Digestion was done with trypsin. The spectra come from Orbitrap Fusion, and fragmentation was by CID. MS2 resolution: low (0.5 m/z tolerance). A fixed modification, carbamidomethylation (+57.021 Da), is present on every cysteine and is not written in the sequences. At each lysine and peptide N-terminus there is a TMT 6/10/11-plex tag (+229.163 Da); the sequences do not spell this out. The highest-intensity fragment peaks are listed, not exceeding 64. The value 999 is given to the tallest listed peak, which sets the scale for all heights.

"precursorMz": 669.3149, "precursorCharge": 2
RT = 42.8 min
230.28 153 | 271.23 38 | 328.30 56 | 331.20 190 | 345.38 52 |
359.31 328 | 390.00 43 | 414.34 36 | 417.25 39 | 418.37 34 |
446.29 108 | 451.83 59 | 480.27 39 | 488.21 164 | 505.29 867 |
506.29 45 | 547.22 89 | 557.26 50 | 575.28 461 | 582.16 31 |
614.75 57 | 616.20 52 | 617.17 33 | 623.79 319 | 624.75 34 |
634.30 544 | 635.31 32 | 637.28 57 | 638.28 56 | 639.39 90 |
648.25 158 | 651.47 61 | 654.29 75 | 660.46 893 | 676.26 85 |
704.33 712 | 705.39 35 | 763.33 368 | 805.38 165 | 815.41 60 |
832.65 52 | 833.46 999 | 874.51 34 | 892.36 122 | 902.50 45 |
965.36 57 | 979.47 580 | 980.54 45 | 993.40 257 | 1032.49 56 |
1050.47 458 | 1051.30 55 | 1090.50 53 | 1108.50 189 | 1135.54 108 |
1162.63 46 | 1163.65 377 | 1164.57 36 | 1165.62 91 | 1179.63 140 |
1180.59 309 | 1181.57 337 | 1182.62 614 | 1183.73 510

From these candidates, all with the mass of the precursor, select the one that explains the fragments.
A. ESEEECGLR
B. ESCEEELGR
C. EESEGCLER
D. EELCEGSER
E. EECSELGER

A
Matched b and y ions: 14 for A, 7 for B, 9 for C, 4 for D and 6 for E.

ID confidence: 0.99
Fragment assignments:
  271.23 y(2)-NH3
  328.30 y(3)-NH3
  331.20 a(1)
  345.38 y(3)
  359.31 b(1)
  446.29 b(2)
  488.21 y(4)-NH3
  505.29 y(4)
  506.29 y(4) M+1
  547.22 a(3)
  557.26 b(3)-H2O
  575.28 b(3)
  634.30 y(5)
  635.31 y(5) M+1
  660.46 p-H2O 2+
  676.26 a(4)
  704.33 b(4)
  705.39 b(4) M+1
  763.33 y(6)
  805.38 a(5)
  815.41 b(5)-H2O
  833.46 b(5)
  874.51 y(7)-H2O
  892.36 y(7)
  979.47 y(8)
  980.54 y(8) M+1
  993.40 b(6)
  1032.49 b(7)-H2O
  1050.47 b(7)
  1051.30 b(7) M+1
  1135.54 a(8)
  1163.65 b(8)
  1164.57 b(8) M+1